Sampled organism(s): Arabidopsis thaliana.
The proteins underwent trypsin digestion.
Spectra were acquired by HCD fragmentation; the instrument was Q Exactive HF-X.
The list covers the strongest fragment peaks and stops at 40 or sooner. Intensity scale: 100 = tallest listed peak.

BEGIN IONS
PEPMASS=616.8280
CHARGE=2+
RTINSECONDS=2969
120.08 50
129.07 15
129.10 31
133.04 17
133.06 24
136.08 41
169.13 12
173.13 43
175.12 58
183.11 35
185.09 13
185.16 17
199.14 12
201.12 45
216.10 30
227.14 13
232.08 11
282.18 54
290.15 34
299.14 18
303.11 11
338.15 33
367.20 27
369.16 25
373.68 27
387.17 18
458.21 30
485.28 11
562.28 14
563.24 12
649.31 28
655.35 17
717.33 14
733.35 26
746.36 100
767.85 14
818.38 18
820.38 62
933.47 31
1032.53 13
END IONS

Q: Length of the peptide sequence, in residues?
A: It contains 12 residues.

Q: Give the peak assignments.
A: y8 820.38 | y1 175.12 | b3-H2O 282.18 | b2 201.12 | a2 173.13 | b2-H2O 183.11 | y2 290.15 | y9 933.47 | y7 733.35 | y10 1032.53 | y5 563.24

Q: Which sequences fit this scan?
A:
1. VTVISGLTGDDR - confident, 99%